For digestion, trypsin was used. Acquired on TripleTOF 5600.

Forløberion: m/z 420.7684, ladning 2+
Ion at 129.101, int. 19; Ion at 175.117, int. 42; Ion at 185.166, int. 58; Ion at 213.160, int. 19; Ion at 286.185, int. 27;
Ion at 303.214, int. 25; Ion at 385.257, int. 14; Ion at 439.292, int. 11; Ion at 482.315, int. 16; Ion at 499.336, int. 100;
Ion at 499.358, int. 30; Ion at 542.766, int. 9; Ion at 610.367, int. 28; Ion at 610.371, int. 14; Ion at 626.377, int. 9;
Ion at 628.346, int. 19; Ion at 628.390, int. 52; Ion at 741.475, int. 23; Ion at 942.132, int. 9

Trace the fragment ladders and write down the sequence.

Converting the precursor at m/z 420.7684 (2+) to neutral mass gives 839.522 Da.

From the C-terminus, the y series, with water plus one proton (19.018) as its origin:
y1 175.117: +156.099 = R
y2 303.214: +128.097 = K
y4 499.336: +196.122 = a gap consistent with P + V
y5 628.390: +129.054 = E
y6 741.475: +113.085 = L/I
MH+ minus the last y ion: 99.05 = V

From these steps alone: VLE(196.122 Da)KR. L is written for L/I.

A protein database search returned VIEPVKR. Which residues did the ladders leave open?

- PV: calculated 196.121, observed 196.122
The peptide's calculated mass is 839.523 Da.

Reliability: 99%
Explained peaks:
  175.117 y1
  185.166 a2
  213.160 b2
  286.185 y2-NH3
  303.214 y2
  385.257 y3-NH3
  482.315 y4-NH3
  499.336 y4
  610.367 y5-H2O
  628.390 y5
  741.475 y6